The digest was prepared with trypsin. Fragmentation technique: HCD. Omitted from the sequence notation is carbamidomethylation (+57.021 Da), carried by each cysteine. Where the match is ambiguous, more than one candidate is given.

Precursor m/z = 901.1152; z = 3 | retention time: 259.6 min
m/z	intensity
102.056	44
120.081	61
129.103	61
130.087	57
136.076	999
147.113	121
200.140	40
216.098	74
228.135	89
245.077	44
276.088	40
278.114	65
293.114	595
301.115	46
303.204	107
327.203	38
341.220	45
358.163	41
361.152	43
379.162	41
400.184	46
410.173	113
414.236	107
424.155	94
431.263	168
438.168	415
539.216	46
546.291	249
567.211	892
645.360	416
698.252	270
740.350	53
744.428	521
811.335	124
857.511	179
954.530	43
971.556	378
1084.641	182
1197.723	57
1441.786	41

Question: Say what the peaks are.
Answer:
147.113 → y1 +K
303.204 → y3 +GV
431.263 → y4 +Q
546.291 → y5 +D
645.360 → y6 +V
744.428 → y7 +V
857.511 → y8 +L
971.556 → y9 +N
1084.641 → y10 +L
1197.723 → y11 +L
1441.786 → y13 +DE
438.168 → b3 +(-17.03)-QYY
567.211 → b4 +E
698.252 → b5 +M
811.335 → b6 +L
129.103 → y1-H2O
130.087 → y1-NH3
414.236 → y4-NH3
954.530 → y9-NH3
410.173 → a3
539.216 → a4
200.140 → internal LN-CO
216.098 → internal NT
228.135 → internal LN
245.077 → internal DE
278.114 → internal YN
293.114 → internal YE
301.115 → internal DQG
327.203 → internal NLV
341.220 → internal LLN
358.163 → internal DEL
361.152 → internal YNT-H2O
379.162 → internal YNT
400.184 → internal VDQG
424.155 → internal YEM
102.056 → immonium E
136.076 → immonium Y

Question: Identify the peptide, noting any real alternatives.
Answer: (-17.03)-QYYEMLYNTADELLNLVVDQGVK [near certain, 99%]